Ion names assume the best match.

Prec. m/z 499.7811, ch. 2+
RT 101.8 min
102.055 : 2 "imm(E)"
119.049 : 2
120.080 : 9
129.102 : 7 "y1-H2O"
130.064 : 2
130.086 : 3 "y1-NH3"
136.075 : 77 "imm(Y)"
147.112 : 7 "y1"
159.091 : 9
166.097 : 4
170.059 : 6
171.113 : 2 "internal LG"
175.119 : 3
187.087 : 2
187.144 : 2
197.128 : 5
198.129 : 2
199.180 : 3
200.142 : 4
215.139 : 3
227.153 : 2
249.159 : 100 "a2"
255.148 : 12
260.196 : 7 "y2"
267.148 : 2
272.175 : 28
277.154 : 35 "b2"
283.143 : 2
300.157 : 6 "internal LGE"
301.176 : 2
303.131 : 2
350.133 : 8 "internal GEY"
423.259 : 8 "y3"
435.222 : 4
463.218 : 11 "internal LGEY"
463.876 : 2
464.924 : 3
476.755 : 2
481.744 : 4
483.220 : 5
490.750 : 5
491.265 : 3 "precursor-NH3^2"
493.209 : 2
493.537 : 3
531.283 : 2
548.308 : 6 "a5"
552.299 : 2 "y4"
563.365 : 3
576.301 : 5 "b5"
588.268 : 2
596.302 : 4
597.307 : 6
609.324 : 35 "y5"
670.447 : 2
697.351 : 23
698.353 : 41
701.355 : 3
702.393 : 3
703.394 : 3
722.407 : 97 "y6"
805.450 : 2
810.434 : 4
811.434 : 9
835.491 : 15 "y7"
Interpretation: YLLGEYLK (0.99)
Modified residues: none | Formula: C49H75N9O13 | Intensity explained: 65% | Species: [Clostridium] asparagiforme | Precursor neutral mass: 997.548 Da | Order not fixed by the main ion series: none

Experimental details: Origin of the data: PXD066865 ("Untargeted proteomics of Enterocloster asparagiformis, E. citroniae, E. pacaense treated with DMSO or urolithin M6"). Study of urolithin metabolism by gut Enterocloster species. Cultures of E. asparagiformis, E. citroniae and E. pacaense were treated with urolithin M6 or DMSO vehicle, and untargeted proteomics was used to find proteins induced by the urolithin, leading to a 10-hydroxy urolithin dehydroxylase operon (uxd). Proteins were subjected to digestion with trypsin. MS/MS acquired on Orbitrap Fusion.